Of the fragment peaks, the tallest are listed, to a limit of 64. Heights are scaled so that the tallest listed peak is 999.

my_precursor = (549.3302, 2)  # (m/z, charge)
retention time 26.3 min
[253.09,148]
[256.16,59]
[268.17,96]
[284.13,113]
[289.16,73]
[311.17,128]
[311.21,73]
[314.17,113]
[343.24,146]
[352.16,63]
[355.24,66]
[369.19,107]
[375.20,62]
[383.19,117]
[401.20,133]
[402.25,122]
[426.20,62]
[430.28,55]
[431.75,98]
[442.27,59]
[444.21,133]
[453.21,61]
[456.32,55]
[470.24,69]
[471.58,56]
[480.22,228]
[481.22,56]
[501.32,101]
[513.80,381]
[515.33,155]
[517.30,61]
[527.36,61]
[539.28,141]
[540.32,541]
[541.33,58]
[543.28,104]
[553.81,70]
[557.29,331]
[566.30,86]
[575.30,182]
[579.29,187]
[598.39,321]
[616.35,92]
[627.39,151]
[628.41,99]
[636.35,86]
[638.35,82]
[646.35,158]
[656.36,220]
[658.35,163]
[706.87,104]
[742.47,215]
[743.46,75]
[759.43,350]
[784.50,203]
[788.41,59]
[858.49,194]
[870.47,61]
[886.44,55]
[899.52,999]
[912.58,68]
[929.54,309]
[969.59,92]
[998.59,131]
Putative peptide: VVDSVAALVPK
Conf.: 99%
Also possible: none
Explained intensity: 32%
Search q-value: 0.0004
Observed mass: 1096.646 Da
Fragment matches: int(AAL) (256.16); b3 (314.17); y3 (343.24); int(VAAL) (355.24); b4-18 (383.19); b4 (401.20); y4 (456.32); y5 (527.36); p-18^2+ (540.32); y6 (598.39); y8 (784.50); y9 (899.52); y10 (998.59)

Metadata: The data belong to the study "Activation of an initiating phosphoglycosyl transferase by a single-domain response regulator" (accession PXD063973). Taxonomy: Myxococcus xanthus DK 1622. The sample: strain: DK1622 background; material: cells. Cleavage enzyme: trypsin. MS instrument: Orbitrap Exploris 480 | fragmentation: HCD.